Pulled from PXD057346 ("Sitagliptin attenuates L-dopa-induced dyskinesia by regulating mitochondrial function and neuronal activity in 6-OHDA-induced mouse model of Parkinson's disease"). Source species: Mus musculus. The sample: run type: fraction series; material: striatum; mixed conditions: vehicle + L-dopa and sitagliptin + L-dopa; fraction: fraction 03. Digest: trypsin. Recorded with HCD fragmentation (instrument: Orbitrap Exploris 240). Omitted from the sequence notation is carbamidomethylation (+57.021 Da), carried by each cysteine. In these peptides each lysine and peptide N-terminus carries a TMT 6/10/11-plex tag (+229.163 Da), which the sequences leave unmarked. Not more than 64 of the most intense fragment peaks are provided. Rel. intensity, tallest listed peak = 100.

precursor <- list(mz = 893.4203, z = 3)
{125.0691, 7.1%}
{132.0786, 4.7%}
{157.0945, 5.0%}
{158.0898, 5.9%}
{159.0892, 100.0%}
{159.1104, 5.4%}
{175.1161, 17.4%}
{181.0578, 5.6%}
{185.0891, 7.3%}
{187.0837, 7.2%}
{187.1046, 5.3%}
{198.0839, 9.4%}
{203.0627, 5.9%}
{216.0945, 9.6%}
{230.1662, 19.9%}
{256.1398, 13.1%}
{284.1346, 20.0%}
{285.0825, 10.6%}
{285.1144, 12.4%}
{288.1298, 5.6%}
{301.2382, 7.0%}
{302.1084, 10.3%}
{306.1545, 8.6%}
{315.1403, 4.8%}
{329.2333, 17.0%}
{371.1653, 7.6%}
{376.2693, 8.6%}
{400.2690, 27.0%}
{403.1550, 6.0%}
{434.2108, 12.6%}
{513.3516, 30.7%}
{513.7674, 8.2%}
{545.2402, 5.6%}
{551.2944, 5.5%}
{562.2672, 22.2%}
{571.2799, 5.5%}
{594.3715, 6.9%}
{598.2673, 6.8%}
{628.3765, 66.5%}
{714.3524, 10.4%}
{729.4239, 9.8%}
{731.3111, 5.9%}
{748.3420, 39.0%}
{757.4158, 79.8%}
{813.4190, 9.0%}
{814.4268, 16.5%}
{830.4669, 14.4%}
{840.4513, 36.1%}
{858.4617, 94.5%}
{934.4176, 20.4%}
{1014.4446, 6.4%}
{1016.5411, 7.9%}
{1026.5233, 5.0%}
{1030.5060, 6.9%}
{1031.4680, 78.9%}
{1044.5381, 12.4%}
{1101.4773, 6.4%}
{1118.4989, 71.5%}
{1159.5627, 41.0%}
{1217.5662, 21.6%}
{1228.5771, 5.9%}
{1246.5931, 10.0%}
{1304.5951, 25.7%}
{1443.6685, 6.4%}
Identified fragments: int SP-CO 157.0945; y1-NH3 158.0898; Imm-W 159.0892; int SV-CO 159.1104; y1 175.1161; int SP 185.0891; int SV 187.1046; int SQ-H2O 198.0839; int DS 203.0627; int SQ 216.0945; cleaved tag 230.1662; int PW-CO 256.1398; int PW 284.1346; int TW 288.1298; a1 301.2382; int WD 302.1084; y2 306.1545; int WQ 315.1403; b1 329.2333; int SPW 371.1653; b2 400.2690; int TWD 403.1550; y3 434.2108; b3 513.3516; y4-NH3 545.2402; y4 562.2672; int PWWQ 598.2673; b4 628.3765; a5 729.4239; y5-NH3 731.3111; y5 748.3420; b5 757.4158; a6 830.4669; b6-H2O 840.4513; b6 858.4617; y6 934.4176; y7-NH3 1014.4446; a7 1016.5411; b7-H2O 1026.5233; y7 1031.4680; b7 1044.5381; y8-NH3 1101.4773; y8 1118.4989; b8 1159.5627; y9 1217.5662; b9-H2O 1228.5771; b9 1246.5931; y10 1304.5951; b11-H2O 1443.6685
Peptide: VAIDETWDSQSVSPWWQQMR [99%]
Elemental formula: C117[13C]4H177N30[15N]O36S
Explained intensity: 89%
Bond coverage: 19 of 19
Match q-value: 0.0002
Order taken from the database: none